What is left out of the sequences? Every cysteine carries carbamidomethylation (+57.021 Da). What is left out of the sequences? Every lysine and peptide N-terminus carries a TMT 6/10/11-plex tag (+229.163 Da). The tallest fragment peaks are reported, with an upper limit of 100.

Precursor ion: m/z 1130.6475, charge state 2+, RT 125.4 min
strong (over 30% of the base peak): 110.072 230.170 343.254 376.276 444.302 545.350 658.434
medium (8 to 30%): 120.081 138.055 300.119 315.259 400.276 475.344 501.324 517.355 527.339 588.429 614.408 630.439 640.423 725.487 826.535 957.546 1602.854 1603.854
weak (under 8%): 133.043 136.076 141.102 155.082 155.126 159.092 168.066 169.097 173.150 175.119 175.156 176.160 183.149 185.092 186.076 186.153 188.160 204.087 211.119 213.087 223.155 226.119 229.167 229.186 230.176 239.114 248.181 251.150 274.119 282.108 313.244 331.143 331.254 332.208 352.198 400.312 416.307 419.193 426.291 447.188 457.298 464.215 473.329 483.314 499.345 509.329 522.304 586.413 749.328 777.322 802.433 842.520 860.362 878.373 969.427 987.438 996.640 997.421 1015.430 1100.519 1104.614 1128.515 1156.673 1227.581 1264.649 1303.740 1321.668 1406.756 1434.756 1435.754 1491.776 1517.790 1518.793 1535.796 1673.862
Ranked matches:
1) LTTLPSDFCGLTHLVK	high, 99%
Modified residues: only the fixed ones
Chemical formula: C97[13C]8H172N22[15N]2O28S
Mass error: +4.5 ppm
Share of listed intensity explained: 76%
Bonds covered: 14 of 15
Taxon: Homo sapiens
Order not shown by the fragments: P5-S6
Peak annotations: 110.07: immonium H; 120.08: immonium F; 133.04: immonium C(cam); 185.09: PS internal; 211.12: TH-CO internal; 223.16: HL-CO internal; 230.17: cleaved tag; 239.11: TH internal; 251.15: HL internal; 282.11: PSD-H2O internal; 300.12: PSD internal; 315.26: a1; 331.14: CGL internal; 343.25: b1; 352.20: LTH internal; 376.28: y1; 416.31: a2; 426.29: b2-H2O; 444.30: b2; 447.19: PSDF internal; 475.34: y2; 517.36: a3; 527.34: b3-H2O; 545.35: b3; 588.43: y3; 630.44: a4; 640.42: b4-H2O; 658.43: b4; 725.49: y4; 826.54: y5; 842.52: b6; 957.55: b7; 996.64: y7; 1104.61: b8; 1156.67: y8; 1264.65: b9; 1303.74: y9; 1321.67: b10; 1406.76: a11; 1434.76: b11; 1435.75: b11 isotope; 1517.79: b12-H2O; 1518.79: b12-H2O isotope; 1535.80: b12; 1602.85: y12; 1603.85: y12 isotope

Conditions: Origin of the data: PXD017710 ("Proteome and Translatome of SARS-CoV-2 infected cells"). Species sampled: Homo sapiens. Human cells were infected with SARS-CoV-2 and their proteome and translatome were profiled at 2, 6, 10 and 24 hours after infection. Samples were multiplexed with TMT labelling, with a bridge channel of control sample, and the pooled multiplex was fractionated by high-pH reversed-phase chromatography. Experimental condition: run type: fraction series; material: cells; fraction: 7. The peptides come from proteins digested with trypsin. Fragmentation by HCD; spectra measured on Q Exactive HF.